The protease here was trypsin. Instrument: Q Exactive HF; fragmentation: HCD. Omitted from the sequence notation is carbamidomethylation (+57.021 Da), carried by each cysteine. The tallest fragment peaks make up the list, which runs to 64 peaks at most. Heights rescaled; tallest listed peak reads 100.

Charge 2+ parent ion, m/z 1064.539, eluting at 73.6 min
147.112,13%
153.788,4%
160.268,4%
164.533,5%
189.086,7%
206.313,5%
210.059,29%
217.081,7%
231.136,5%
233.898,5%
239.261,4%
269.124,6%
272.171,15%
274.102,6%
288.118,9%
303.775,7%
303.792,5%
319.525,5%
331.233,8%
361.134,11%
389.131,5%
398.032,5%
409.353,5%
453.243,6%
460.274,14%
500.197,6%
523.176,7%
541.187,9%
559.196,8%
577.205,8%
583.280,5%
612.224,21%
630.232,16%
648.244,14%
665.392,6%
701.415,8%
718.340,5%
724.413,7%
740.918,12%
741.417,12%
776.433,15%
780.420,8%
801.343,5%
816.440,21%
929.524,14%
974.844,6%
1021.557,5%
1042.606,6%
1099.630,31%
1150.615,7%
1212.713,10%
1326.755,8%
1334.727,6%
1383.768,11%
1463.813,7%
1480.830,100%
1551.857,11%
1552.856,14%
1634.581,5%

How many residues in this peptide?
Peptide length = 21 residues.

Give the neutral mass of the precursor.
By the relation M = (m/z − 1.00728) × 2, M is 2127.063 Da.

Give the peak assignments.
y1 147.11 | b2 189.09 | internal SE 217.08 | internal PGN 269.12 | internal TGD 274.10 | internal SEA 288.12 | y3 331.23 | b4 361.13 | internal GDSE 389.13 | y4 460.27 | b6-H2O 559.20 | b6 577.21 | b7-H2O 630.23 | b7 648.24 | y6 701.42 | y14²⁺ 740.92 | y14²⁺ M+1 741.42 | y15²⁺ 776.43 | y7 816.44 | y8 929.52 | y9 1042.61 | y10 1099.63 | y11 1212.71 | y12 1326.76 | y13 1383.77 | y14-NH3 1463.81 | y14 1480.83 | y15 1551.86 | y15 M+1 1552.86

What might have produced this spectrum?
STGDSEAPGNLGLLDQIEALK
Confidence: 0.99
Other possibilities: none